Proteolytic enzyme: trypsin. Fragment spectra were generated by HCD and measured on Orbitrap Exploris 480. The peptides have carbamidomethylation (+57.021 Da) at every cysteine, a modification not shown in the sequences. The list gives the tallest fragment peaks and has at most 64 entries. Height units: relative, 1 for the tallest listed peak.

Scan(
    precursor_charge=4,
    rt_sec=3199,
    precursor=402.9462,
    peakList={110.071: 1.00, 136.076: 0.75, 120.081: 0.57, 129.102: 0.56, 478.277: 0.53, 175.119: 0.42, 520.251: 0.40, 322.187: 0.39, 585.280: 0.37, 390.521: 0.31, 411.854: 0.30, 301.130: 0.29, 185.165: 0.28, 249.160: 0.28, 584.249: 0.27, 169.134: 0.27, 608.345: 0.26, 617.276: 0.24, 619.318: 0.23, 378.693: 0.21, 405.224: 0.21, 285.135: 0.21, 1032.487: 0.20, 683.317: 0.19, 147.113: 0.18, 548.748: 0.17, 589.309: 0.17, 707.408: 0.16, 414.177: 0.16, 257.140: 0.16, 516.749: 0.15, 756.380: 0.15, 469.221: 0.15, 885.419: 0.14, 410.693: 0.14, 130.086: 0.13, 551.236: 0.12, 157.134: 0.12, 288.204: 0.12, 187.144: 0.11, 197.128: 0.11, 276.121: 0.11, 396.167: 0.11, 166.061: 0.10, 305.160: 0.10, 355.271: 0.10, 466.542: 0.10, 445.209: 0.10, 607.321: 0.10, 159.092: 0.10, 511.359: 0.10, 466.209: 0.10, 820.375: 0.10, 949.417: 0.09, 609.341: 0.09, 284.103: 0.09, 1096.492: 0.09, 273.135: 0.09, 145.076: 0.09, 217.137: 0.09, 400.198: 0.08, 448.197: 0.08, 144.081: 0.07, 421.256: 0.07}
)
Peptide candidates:
  VLYHFEHVDM[Oxidation]FR, probability 99%
Theoretical neutral mass: 1607.7555 Da | Mass error: +0.1 ppm | Matched intensity: 65% | Backbone bonds with an ion: 10 of 11 | Observed mass: 1607.756 Da
Ions assigned:
- immonium H, 110.071
- immonium F, 120.081
- immonium Y, 136.076
- y1, 175.119
- a2, 185.165
- int(HF-CO), 257.140
- int(YH-CO), 273.135
- int(HF), 285.135
- int(YH), 301.130
- y2-NH3, 305.160
- y2, 322.187
- y6-CH4SO²⁺, 378.693
- int(HFE-H2O), 396.167
- y3-CH4SO, 405.224
- y6²⁺, 410.693
- y9³⁺, 411.854
- int(HFE), 414.177
- int(YHF), 448.197
- y10³⁺, 466.209
- y10³⁺ isotope, 466.542
- y3, 469.221
- y8-CH4SO²⁺, 516.749
- y4-CH4SO, 520.251
- y8²⁺, 548.748
- int(HFEH), 551.236
- y4, 584.249
- y9-CH4SO²⁺, 585.280
- y9²⁺, 617.276
- y5-CH4SO, 619.318
- y5, 683.317
- y6-CH4SO, 756.380
- y6, 820.375
- y7-CH4SO, 885.419
- y7, 949.417
- y8-CH4SO, 1032.487
- y8, 1096.492